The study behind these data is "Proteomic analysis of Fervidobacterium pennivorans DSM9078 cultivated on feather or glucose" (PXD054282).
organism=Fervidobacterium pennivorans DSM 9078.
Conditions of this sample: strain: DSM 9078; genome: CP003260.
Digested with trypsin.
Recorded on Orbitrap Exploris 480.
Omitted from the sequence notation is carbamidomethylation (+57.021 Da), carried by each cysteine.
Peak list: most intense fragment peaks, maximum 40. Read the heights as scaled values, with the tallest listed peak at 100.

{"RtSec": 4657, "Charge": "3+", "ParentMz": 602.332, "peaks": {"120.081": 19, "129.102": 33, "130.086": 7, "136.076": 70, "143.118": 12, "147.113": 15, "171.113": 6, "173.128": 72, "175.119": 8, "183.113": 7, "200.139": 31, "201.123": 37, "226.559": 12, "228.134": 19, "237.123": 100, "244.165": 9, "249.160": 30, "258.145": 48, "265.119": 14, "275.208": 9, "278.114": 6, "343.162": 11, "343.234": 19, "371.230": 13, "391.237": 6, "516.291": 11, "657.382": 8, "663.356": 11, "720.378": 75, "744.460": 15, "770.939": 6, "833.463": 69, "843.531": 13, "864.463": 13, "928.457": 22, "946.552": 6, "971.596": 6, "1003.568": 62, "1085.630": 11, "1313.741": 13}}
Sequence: TYNIDLNQVEQVLKK - high, 99%
Molecular formula: C80H133N21O26
Calculated monoisotopic mass: 1803.9731 Da
Share of listed intensity explained: 34%
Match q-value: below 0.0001
Protein match: PLP-dependent enzyme possibly involved in cell wall biogenesis (Ferpe_0596, H9UB33)
Residues: 108-122
Protein's organism: Fervidobacterium pennivorans
Precursor neutral mass: 1803.974 Da
Order taken from the database: T1-Y2, N3-I4, D5-L6, E10-L13
Peak annotations:
mz,ion
237.123,a2
136.076,imm. Y
129.102,y1-H2O
147.113,y1
744.460,y6
265.119,b2
1313.741,y11
843.531,y7
343.162,NID internal
1085.630,y9
275.208,y2
130.086,y1-NH3
971.596,y8
770.939,y13++